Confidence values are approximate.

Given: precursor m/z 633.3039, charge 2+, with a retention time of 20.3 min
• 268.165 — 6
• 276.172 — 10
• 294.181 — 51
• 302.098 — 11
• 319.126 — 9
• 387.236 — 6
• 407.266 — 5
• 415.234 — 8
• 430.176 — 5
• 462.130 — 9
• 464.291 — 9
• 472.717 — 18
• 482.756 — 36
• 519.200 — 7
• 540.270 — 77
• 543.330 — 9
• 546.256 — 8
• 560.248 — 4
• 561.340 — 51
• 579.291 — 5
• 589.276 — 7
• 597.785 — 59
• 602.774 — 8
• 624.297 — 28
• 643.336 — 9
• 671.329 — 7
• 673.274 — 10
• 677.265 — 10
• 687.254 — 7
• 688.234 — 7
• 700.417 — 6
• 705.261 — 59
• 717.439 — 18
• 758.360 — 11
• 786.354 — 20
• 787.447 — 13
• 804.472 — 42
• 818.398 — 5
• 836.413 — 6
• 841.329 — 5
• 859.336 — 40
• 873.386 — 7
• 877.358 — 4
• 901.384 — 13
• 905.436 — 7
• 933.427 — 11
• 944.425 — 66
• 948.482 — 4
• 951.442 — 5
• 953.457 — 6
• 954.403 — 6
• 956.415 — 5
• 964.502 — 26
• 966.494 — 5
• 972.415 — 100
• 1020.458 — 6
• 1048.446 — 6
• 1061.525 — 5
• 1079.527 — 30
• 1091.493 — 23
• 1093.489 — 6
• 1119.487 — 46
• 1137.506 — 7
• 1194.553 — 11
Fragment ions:
y2 +FK: 294.181
y3 +I: 407.266
y4 +G: 464.291
y5 +P: 561.340
y6 +R: 717.439
y7 +S: 804.472
y8 +C[Carbamidomethyl]: 964.502
y8^2: 482.756
y9 +D: 1079.527
y9^2: 540.270
y10 +D: 1194.553
y10^2: 597.785
b3 +ADD: 302.098
b4 +C[Carbamidomethyl]: 462.130
b6 +SR: 705.261
b8 +PG: 859.336
b8^2: 430.176
b9 +I: 972.415
b10 +F: 1119.487
b10^2: 560.248
y2-H2O: 276.172
y6-NH3: 700.417
y7-NH3: 787.447
y9-H2O: 1061.525
y10-NH3^2: 589.276
b6-H2O: 687.254
b6-NH3: 688.234
b8-H2O: 841.329
b9-H2O: 954.403
a6: 677.265
a9: 944.425
a10: 1091.493
prec-H2O^2: 624.297
int PGI: 268.165
int PGIF: 415.234
int DC[Carbamidomethyl]SR: 519.200
Call: ADDC[Carbamidomethyl]SRPGIFK - near certain, 99%
Formula: C53H84N16O18S
Share of listed intensity explained: 80%
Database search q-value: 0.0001
Neutral mass: 1264.593 Da

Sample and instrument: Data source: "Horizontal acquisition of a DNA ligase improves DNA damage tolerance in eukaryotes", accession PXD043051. The material is from Adineta vaga. Experimental condition: material: whole animal soluble protein extract. Digestion protease: trypsin. The peptides were measured on timsTOF Pro.